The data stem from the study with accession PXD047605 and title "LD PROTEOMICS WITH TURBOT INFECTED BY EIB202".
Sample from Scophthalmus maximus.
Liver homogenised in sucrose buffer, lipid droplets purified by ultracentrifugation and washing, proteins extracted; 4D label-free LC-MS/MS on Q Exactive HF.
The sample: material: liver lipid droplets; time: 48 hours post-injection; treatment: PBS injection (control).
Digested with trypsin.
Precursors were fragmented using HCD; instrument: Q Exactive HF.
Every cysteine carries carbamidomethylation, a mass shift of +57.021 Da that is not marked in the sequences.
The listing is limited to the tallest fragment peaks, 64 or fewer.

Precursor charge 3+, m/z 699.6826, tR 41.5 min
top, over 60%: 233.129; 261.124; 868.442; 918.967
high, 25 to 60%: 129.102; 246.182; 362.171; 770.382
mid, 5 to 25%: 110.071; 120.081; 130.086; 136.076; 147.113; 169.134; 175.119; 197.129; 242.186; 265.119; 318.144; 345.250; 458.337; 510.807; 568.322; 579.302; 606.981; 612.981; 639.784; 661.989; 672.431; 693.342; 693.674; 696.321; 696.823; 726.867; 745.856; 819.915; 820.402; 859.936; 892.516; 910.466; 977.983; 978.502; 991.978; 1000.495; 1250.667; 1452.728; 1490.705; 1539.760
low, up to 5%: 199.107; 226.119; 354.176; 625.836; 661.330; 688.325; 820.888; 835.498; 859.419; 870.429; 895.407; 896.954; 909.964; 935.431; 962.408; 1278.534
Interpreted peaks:
y1+	147.113
y2+	246.182
y3+	345.250
y4+	458.337
y6+	672.431
y7+	835.498
y8+	892.516
y9++	510.807
y10++	568.322
y11+	1250.667
y11++	625.836
y13+	1452.728
y13++	726.867
y14+	1539.760
y14++	770.382
y15++	819.915
y16++	868.442
y16+++	579.302
y17++	918.967
y17+++	612.981
y18++	1000.495
b2+	261.124
b3+	362.171
b9+	962.408
y1-H2O+	129.102
y1-NH3+	130.086
y16-NH3++	859.936
y17-H2O++	909.964
y18-NH3++	991.978
a2+	233.129
PV-CO internal	169.134
PV internal	197.129
TP internal	199.107
YT internal	265.119
Imm-Y	136.076
y17-H2O++ isotope	910.466
Peptide call: PYTPVSSDDDKGYVDLVVK
Confidence: very strong, 99%
Elemental formula: C94H145N21O33
Theoretical neutral mass: 2096.0314 Da
Error: -2.6 ppm
Intensity explained: 78%
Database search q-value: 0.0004